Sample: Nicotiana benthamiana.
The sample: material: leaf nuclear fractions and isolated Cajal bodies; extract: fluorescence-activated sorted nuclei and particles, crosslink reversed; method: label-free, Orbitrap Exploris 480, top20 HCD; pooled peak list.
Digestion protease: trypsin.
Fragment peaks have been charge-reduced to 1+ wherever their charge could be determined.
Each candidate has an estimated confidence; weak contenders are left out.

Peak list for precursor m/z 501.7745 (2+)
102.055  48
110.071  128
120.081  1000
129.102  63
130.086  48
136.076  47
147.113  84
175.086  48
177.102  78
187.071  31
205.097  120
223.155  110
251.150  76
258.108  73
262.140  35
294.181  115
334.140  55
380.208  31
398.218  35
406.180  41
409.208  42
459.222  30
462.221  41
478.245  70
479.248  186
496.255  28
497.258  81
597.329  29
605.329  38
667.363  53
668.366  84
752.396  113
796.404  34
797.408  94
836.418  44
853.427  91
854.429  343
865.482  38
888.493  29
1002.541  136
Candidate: HIFPVFDK (99%)
Theoretical neutral mass: 1001.5335 Da
Error: +1.0 ppm
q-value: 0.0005
Stretches of unproven order: P4-V5
Peak labels:
120.081	F immonium
1002.541	precursor
110.071	H immonium
752.396	y6
223.155	a2
147.113	y1
251.150	b2
129.102	y1-H2O
130.086	y1-NH3
409.208	y3
865.482	y7
605.329	y5
262.140	y2
398.218	b3
380.208	b3-H2O
459.222	int. PVFD